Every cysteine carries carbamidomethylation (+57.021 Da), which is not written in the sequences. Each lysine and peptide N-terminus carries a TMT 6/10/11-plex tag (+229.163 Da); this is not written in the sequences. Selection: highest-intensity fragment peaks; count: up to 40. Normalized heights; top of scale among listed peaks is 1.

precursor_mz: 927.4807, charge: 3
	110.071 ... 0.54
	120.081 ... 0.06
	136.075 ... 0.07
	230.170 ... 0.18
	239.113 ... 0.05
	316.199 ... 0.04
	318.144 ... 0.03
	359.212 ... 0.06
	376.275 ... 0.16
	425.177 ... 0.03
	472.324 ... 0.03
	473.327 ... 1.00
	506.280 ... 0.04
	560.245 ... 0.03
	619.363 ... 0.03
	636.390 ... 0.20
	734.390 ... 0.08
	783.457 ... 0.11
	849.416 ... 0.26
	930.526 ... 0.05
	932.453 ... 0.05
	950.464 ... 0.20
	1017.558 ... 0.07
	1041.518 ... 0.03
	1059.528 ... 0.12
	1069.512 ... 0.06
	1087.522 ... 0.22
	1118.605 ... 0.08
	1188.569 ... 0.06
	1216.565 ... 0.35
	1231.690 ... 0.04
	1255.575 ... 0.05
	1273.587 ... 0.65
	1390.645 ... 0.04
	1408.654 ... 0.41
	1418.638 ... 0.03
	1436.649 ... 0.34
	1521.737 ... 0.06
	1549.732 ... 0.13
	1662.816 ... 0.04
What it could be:
  EFLDDTHEGYIITSFFYPK | secure, 99%
Modified residues: only the fixed ones; Monoisotopic mass: 2779.4151 Da; Share of listed intensity explained: 97%; Bonds covered: 18 of 18; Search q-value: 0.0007; Source protein: Alanine--glyoxylate aminotransferase (NEMVEDRAFT_v1g170730, A7SHM7); Species: Nematostella vectensis
Peak labels: 110.071 immonium H | 120.081 immonium F | 136.075 immonium Y | 230.170 intact tag | 239.113 int TH | 359.212 b1 | 376.275 y1 | 425.177 int THEG | 473.327 y2 | 506.280 b2 | 619.363 b3 | 636.390 y3 | 734.390 b4 | 783.457 y4 | 849.416 b5 | 930.526 y5 | 932.453 b6-H2O | 950.464 b6 | 1017.558 y6 | 1059.528 a7 | 1069.512 b7-H2O | 1087.522 b7 | 1118.605 y7 | 1188.569 a8 | 1216.565 b8 | 1231.690 y8 | 1255.575 b9-H2O | 1273.587 b9 | 1408.654 a10 | 1418.638 b10-H2O | 1436.649 b10 | 1521.737 a11 | 1549.732 b11 | 1662.816 b12

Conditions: Species of origin: Nematostella vectensis. Sample conditions: material: decellularized mesoglea (extracellular matrix). The digest was prepared with trypsin. Spectra were acquired on Q Exactive.